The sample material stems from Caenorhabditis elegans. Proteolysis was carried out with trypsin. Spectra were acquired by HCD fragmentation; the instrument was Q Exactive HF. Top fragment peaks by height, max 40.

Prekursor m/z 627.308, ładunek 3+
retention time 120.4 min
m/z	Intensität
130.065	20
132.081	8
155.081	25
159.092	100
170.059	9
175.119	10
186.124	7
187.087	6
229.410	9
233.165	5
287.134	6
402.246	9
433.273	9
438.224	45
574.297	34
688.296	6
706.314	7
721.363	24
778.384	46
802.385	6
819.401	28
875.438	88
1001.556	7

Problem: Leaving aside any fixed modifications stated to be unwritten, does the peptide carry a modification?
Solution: No reportable modification.

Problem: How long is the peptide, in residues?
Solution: A total of 16 residues.

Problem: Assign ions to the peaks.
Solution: y1 (175.12), y3 (402.25), y5 (574.30), y6 (721.36), y7 (778.38), y8 (875.44), y8++ (438.22), b6 (706.31), b7 (819.40), internal PG (155.08), W immonium (159.09)

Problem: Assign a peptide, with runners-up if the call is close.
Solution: DSNNKFLWPGFGDNIR
How sure: 99%

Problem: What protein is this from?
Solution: Phosphoenolpyruvate carboxykinase [GTP] (pck-2, O02286), residues 551 to 566.